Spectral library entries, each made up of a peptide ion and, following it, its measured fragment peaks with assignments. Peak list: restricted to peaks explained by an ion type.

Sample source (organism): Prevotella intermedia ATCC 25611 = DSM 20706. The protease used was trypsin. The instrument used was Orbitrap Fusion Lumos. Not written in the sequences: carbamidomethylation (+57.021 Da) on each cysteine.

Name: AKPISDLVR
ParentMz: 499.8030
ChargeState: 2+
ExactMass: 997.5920
mz_array: [84.081, 86.096, 175.119, 183.113, 183.149, 200.139, 211.144, 280.166, 316.151, 387.272, 400.238, 413.204, 464.286, 502.300, 526.289, 589.331, 702.415, 782.446, 799.467]
intensity_array: [6, 7, 7, 4, 26, 22, 9, 2, 2, 10, 33, 4, 1, 3, 2, 42, 13, 2, 100]
annotation: ["imm(K-NH3)", "imm(L/I)", "y1", "b2-NH3", "int. PI-CO", "b2", "int. PI", "b3-NH3", "int. ISD", "y3", "y7++", "int. PISD", "y8++", "y4", "int. PISDL", "y5", "y6", "y7-NH3", "y7"]
Certainty: high

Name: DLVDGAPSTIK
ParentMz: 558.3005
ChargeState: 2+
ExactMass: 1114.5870
mz_array: [84.081, 86.097, 129.103, 147.114, 201.125, 215.104, 229.120, 244.095, 328.190, 361.248, 444.249, 545.334, 616.371, 673.394, 770.412, 771.400, 788.422, 887.491]
intensity_array: [2, 8, 6, 6, 75, 2, 61, 3, 3, 2, 4, 23, 5, 15, 7, 4, 100, 25]
annotation: ["imm(K-NH3)", "imm(L/I)", "y1-H2O", "y1", "a2", "int. VD", "b2", "int. DGA", "b3", "y3", "y9++", "y5", "y6", "y7", "y8-H2O", "y8-NH3", "y8", "y9"]
Certainty: high